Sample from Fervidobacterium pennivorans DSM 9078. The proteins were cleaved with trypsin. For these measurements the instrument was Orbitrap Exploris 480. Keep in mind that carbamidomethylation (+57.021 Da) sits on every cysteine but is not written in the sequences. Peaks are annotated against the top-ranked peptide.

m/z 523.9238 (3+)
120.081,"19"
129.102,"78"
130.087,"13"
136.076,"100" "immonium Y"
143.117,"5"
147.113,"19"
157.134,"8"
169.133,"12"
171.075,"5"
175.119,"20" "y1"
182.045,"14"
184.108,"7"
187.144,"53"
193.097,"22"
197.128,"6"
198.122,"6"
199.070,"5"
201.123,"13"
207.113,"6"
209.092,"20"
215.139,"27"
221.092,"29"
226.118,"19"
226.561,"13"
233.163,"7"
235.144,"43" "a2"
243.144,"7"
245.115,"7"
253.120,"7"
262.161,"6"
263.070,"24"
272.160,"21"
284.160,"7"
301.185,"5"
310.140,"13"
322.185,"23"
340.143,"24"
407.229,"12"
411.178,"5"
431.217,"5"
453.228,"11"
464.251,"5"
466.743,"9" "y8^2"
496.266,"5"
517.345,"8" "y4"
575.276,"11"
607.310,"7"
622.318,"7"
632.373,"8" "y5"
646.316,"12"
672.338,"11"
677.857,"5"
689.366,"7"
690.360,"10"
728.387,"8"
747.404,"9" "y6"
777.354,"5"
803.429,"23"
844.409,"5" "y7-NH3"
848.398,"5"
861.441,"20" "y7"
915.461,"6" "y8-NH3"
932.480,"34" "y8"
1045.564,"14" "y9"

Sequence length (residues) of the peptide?
13 residues long.

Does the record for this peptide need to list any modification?
Yes. Modification entry: oxidation on M4.

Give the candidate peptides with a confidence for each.
YVDM[+15.9949]IANDDTIKR
Conf.: very high, 99%

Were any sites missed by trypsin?
Yes: after K12 (1 in all).

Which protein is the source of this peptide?
Lysine--tRNA ligase (lysS, H9UDF1), residues 155 to 167.

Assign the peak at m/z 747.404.
The ion y6 accounts for m/z 747.404: the last 6 residues (DDTIKR), charge 1+.

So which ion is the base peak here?
The signal at m/z 136.076 corresponds to immonium Y, namely the immonium ion of tyrosine.